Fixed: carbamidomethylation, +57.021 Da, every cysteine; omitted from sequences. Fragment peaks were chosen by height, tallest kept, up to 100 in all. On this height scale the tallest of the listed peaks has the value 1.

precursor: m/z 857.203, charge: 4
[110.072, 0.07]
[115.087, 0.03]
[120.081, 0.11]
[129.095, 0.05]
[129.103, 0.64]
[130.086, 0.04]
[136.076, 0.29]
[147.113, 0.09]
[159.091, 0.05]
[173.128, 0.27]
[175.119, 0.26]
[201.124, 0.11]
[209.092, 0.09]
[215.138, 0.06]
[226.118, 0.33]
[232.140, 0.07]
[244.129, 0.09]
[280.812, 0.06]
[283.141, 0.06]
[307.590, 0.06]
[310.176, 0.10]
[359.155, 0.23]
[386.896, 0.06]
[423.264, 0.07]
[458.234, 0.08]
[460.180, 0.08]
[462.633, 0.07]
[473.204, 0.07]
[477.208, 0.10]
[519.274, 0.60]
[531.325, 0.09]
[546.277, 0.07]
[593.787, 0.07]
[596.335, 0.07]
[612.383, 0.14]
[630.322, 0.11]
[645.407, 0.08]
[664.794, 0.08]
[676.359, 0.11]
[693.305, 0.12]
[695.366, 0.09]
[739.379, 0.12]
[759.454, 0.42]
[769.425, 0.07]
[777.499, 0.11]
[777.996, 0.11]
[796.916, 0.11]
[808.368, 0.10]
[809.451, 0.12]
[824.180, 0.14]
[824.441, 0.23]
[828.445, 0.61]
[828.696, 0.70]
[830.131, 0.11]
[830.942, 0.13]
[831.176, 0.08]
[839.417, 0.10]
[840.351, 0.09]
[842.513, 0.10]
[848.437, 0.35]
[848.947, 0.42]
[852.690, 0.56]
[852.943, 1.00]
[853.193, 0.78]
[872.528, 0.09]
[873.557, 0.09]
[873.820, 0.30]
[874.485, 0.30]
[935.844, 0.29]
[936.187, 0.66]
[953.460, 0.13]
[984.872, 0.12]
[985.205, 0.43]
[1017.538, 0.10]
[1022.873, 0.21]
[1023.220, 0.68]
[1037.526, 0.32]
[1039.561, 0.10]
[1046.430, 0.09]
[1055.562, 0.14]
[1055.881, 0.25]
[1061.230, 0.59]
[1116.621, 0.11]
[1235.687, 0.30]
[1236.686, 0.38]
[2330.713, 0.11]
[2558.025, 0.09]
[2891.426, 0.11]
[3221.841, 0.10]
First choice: DKDNFWMTRQEYQEKGVRVLEKLGVTVR selected as M+1
Confidence: 0.75
Other possibilities: DKDNFWMTRQ(deam)EYQEKGVRVLEKLGVTVR, 0.05; DKDNFWMTRQEYQ(deam)EKGVRVLEKLGVTVR, 0.05
Source protein: Actin-related protein 2 (ACTR2, P61160) | Residues: 367-394
Marked peaks (best match):
ion	m/z
y1 +R	175.119
y5	531.325
y14^2	777.499
y21^3	830.131
y22^3 +M	873.820
y23^3 +W	935.844
y24^3 +F	984.872
y25^3 +N	1022.873
y26^3 +D	1061.230
b2 +DK	244.129
b3 +D	359.155
b4 +N	473.204
b25^3	1017.538
y21-H2O^2	1235.687
b2-H2O	226.118
parent-NH3^4	852.690
imm(F)	120.081
imm(Y)	136.076
imm(W)	159.091
y14^2+i	777.996
parent-NH3^4+i	852.943
parent-NH3^4+2i	853.193
y23^3+i	936.187
y24^3+i	985.205

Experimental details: Material from Homo sapiens was analysed. The protease here was trypsin. Fragmentation | HCD.